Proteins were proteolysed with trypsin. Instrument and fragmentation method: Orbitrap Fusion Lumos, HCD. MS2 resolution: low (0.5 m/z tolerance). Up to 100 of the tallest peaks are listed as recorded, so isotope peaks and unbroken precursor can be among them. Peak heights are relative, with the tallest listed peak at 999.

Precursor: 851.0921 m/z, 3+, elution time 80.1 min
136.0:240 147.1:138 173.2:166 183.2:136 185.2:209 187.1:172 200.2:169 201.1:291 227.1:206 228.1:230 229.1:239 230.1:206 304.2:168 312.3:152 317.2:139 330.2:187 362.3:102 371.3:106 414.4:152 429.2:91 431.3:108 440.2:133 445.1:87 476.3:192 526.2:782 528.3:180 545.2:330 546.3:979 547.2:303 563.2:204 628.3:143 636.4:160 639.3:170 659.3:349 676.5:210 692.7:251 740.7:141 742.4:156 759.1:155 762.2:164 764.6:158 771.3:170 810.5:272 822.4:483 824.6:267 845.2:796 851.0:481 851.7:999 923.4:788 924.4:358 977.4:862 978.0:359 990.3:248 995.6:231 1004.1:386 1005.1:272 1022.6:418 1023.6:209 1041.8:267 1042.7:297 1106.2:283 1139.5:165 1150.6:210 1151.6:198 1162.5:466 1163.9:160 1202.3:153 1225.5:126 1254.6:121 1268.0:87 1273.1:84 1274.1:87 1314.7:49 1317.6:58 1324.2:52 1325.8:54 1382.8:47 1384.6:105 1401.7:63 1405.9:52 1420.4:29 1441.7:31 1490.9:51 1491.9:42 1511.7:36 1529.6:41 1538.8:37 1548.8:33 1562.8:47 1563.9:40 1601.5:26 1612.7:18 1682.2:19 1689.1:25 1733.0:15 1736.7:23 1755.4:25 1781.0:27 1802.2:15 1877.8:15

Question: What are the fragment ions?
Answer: 136.0 (imm. Y); 147.1 (y1); 201.1 (a2); 229.1 (b2); 330.2 (b3 or y6²⁺); 362.3 (y3); 440.2 (b4-H2O); 545.2 (b5); 546.3 (y5); 547.2 (y5 13C); 659.3 (y6); 771.3 (b7); 822.4 (y7); 845.2 (p-H2O³⁺); 923.4 (y8); 924.4 (y8 13C); 1004.1 (y18²⁺); 1022.6 (y9); 1023.6 (y9 13C); 1139.5 (b21²⁺); 1150.6 (y10); 1162.5 (y21²⁺); 1384.6 (b13-NH3); 1401.7 (b13); 1511.7 (b14-H2O); 1529.6 (b14); 1562.8 (y14); 1563.9 (y14 13C); 1781.0 (y16)

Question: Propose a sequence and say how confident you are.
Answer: DLTQSPEMSPTTIQVTYLPSSQK
P(correct): 0.99

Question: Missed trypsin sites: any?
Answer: No missed cleavages.